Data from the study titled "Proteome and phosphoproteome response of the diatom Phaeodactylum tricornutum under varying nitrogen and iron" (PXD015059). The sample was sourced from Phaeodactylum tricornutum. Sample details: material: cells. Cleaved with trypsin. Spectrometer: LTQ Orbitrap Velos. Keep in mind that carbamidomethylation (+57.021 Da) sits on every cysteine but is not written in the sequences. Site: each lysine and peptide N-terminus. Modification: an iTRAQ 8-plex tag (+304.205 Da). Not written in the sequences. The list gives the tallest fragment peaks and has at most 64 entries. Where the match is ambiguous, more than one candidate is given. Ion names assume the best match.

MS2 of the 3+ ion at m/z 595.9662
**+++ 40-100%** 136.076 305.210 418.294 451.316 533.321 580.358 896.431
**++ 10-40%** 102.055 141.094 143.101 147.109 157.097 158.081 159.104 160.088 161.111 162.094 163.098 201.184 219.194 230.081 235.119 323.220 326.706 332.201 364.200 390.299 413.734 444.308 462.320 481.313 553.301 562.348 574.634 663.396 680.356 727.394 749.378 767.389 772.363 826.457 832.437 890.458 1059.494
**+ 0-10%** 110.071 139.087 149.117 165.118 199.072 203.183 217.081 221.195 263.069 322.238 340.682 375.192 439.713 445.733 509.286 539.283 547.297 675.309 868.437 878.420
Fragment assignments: 451.316 [y(1) +K], 580.358 [y(2) +E], 727.394 [y(3) +M[+15.9949]], 364.200 [y(3)++], 890.458 [y(4) +Y], 445.733 [y(4)++], 418.294 [b(1) +L], 533.321 [b(2) +D], 680.356 [b(3) +M[+15.9949]], 767.389 [b(4) +S], 896.431 [b(5) +E], 1059.494 [b(6) +Y], 562.348 [y(2)-H2O], 663.396 [y(3)-CH4SO], 332.201 [y(3)-CH4SO++], 826.457 [y(4)-CH4SO], 413.734 [y(4)-CH4SO++], 749.378 [b(4)-H2O], 832.437 [b(5)-CH4SO], 878.420 [b(5)-H2O], 390.299 [a(1)], 868.437 [a(5)], 574.634 [parent-CH4SO+++], 199.072 [int SE-H2O], 217.081 [int SE], 263.069 [int DM[+15.9949]], 102.055 [Imm-E], 136.076 [Imm-Y], 305.210 [tag ion]
Peptide: LDM[+15.9949]SEYM[+15.9949]EK [0.80] or IDM[+15.9949]SEYM[+15.9949]EK [0.20]
Precursor neutral mass: 1784.877 Da